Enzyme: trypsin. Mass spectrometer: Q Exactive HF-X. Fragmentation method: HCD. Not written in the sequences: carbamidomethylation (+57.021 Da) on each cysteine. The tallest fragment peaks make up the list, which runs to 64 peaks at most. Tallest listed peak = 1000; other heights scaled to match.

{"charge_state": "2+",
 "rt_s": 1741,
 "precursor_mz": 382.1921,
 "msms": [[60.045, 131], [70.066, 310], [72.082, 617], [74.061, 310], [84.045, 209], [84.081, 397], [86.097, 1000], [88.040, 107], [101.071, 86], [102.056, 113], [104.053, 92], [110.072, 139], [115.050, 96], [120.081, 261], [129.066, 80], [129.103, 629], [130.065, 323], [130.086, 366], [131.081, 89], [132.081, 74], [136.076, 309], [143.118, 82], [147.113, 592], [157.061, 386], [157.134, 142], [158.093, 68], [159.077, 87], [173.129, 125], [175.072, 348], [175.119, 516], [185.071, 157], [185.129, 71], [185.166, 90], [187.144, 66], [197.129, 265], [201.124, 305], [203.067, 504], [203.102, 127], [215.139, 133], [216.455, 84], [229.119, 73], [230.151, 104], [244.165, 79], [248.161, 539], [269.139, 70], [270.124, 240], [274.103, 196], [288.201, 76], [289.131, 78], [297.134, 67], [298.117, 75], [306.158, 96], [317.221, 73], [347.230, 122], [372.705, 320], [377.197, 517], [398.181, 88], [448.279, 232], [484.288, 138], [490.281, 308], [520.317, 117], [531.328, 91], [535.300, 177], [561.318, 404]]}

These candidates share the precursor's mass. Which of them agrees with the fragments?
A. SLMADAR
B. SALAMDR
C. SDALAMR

C
b and y ions that find a matching peak: 2 for A, 2 for B and 7 for C.

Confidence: confident
Ion assignments: 60.045 [a1]; 86.097 [imm L/I]; 88.040 [imm D]; 104.053 [imm M]; 158.093 [y1-NH3]; 175.072 [a2]; 175.119 [y1]; 203.067 [b2]; 274.103 [b3]; 289.131 [y2-NH3]; 306.158 [y2]; 377.197 [y3]; 490.281 [y4]; 561.318 [y5]